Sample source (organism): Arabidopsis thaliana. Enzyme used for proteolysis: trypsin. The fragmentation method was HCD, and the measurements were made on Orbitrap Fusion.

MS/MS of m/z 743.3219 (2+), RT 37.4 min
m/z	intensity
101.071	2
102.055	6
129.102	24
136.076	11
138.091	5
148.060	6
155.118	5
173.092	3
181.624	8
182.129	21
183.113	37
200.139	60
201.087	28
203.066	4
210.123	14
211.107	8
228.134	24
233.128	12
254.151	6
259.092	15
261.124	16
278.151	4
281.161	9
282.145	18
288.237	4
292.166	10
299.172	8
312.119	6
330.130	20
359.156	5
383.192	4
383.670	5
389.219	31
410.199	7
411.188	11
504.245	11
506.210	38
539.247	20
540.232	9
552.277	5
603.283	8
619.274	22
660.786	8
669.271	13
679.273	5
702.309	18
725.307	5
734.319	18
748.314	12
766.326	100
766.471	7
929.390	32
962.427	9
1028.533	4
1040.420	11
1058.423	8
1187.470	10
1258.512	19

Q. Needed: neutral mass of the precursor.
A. A neutral mass of 1484.629 Da follows from (m/z − 1.00728) × 2.

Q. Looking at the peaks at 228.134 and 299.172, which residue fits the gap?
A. Difference 71.038, in line with alanine (A) (residue mass 71.037).

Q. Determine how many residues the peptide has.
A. The peptide has 12 residues.

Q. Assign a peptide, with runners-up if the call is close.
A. QVAEEYPYKDDE [99%]

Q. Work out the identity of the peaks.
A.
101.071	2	a1
102.055	6	immonium E
129.102	24	none
136.076	11	immonium Y
138.091	5	none
148.060	6	y1
155.118	5	none
173.092	3	internal AE-CO
181.624	8	none
182.129	21	none
183.113	37	none
200.139	60	a2
201.087	28	internal AE
203.066	4	none
210.123	14	b2-H2O
211.107	8	b2-NH3
228.134	24	b2
233.128	12	internal YP-CO
254.151	6	none
259.092	15	internal EE
261.124	16	internal YP
278.151	4	none
281.161	9	b3-H2O
282.145	18	b3-NH3
288.237	4	none
292.166	10	internal YK
299.172	8	b3
312.119	6	internal AEE-H2O
330.130	20	internal AEE
359.156	5	internal KDD
383.192	4	none
383.670	5	y6^2
389.219	31	internal PYK
410.199	7	b4-H2O
411.188	11	b4-NH3
504.245	11	internal PYKD
506.210	38	y4
539.247	20	b5-H2O
540.232	9	b5-NH3
552.277	5	none
603.283	8	b10-H2O^2
619.274	22	internal PYKDD
660.786	8	b11-H2O^2
669.271	13	y5
679.273	5	none
702.309	18	b6-H2O
725.307	5	none
734.319	18	prec-H2O^2
748.314	12	y6-H2O
766.326	100	y6
766.471	7	none
929.390	32	y7
962.427	9	b8-H2O
1028.533	4	none
1040.420	11	y8-H2O
1058.423	8	y8
1187.470	10	y9
1258.512	19	y10

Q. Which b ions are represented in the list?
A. b2 and b3.

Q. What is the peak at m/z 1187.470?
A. The peak at m/z 1187.470 is assigned to y9, which represents the last 9 residues (EEYPYKDDE), charge 1+.